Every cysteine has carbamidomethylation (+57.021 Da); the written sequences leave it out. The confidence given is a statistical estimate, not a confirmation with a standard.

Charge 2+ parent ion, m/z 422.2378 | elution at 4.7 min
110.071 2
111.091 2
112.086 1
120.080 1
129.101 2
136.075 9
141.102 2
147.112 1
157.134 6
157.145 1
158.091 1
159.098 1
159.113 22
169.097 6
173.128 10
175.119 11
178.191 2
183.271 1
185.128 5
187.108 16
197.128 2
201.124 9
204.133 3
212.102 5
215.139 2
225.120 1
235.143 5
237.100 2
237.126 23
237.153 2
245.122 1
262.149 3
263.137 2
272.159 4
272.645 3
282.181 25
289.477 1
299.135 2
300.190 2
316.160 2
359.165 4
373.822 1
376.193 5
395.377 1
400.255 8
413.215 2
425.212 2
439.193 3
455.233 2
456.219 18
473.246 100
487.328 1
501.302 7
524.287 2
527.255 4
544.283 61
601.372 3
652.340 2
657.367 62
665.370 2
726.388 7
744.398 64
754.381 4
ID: VSLAPNSR
Confidence: almost certain, 99%
Other candidates: none found
Elemental formula: C35H62N12O12 | Calculated mass: 842.4610 Da | Backbone bonds with an ion: 7 of 7 | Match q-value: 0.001 | Measured neutral mass: 842.461 Da | Order not fixed by the main ion series: none
Assigned peaks: {"y1+": 175.119, "y2+": 262.149, "y3+": 376.193, "y4+": 473.246, "y4++": 237.126, "y5+": 544.283, "y5++": 272.645, "y6+": 657.367, "y7+": 744.398, "b2+": 187.108, "b3+": 300.190, "y1-NH3+": 158.091, "y2-NH3+": 245.122, "y3-NH3+": 359.165, "y4-H2O+": 455.233, "y4-NH3+": 456.219, "y5-NH3+": 527.255, "y7-H2O+": 726.388, "b2-H2O+": 169.097, "b3-H2O+": 282.181, "a2+": 159.113, "internal-LA-CO": 157.134, "internal-SL-CO": 173.128, "internal-LA": 185.128, "internal-SL": 201.124, "internal-PN": 212.102, "internal-SLA": 272.159, "internal-PNS": 299.135, "Imm-R-NH3": 112.086}

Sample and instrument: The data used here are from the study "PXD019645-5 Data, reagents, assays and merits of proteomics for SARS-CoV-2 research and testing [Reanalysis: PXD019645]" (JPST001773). The digestion used trypsin. Measured on Orbitrap Fusion Lumos.